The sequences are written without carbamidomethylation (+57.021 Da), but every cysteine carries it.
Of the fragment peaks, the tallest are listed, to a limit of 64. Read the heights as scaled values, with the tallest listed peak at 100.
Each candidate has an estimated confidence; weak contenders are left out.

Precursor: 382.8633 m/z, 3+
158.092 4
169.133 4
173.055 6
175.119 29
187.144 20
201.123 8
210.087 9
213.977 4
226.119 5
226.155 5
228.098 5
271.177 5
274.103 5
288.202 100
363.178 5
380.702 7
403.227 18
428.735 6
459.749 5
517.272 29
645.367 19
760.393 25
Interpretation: DGTIDKNDLR, very high, 99%
Modifications: none
Theoretical neutral mass: 1145.5677 Da
Intensity explained: 76%
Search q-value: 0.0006
Neutral mass: 1145.568 Da
Ion assignments: 158.09 y1-17, 173.06 b2, 175.12 y1, 271.18 y2-17, 274.10 b3, 288.20 y2, 380.70 y6^2, 403.23 y3, 517.27 y4, 645.37 y5, 760.39 y6

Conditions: Hand-picked colonies rinsed in filtered seawater, collected on 0.2 µm filters and flash frozen; SDS protein extraction, tube-gel trypsin digestion; 4 h C18 nanoLC gradient on a Q Exactive HF, MS1 m/z 380-1280, data-dependent acquisition. Sample details: organism: Trichodesmium; material: colonies of mixed morphology; setting: open ocean surface, subtropical Atlantic; extract: SDS protein extract, tryptic digest. The peptides result from digestion with trypsin. Mass spectrometer: Q Exactive HF.